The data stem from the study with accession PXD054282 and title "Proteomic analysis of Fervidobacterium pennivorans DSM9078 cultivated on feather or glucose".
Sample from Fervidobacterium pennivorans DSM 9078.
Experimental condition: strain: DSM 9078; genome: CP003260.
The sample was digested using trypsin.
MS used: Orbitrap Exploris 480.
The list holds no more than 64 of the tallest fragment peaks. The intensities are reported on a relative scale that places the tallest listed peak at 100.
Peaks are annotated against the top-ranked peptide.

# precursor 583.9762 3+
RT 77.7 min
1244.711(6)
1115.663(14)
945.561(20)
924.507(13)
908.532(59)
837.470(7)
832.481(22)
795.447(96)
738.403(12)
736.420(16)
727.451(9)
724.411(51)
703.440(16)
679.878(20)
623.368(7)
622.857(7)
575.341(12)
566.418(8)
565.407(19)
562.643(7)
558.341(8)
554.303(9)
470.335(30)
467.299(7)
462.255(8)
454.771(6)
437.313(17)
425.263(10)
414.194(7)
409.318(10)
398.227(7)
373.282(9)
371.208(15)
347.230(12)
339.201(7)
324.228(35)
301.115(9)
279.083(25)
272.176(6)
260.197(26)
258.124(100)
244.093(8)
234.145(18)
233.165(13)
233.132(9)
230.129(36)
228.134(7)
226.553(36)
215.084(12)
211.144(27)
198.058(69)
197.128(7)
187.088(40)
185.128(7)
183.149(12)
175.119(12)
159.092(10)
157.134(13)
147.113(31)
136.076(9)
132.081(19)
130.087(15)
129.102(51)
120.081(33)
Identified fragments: 129.102 is y1-H2O, 147.113 is y1, 279.083 is b2, 832.481 is y7, 679.878 is y12++, 945.561 is y8, 234.145 is y2, 736.420 is y13++, 703.440 is y6, 130.087 is y1-NH3, 1115.663 is y10, 575.341 is y5, 347.230 is y3, 215.084 is b2-CH4SO, 462.255 is y4, 558.341 is y10++, 562.643 is parent-CH4SO+++, 622.857 is y11++, 1244.711 is y11
Proposed peptide: MM(+15.99)INEGLLEKLDLSK (uncertain, 55%); alternatively M(+15.99)MINEGLLEKLDLSK (uncertain, 40%)
From protein: Spermidine/putrescine-binding periplasmic protein (Ferpe_1698, H9UE12)
Neutral mass: 1748.907 Da
Looks chimeric with: FIKPIQVSVDYSLLK (3+, m/z 584.01): 260.197 is y2, 373.282 is y3, 727.451 is b6, 738.403 is y6, 837.470 is y7, 924.507 is y8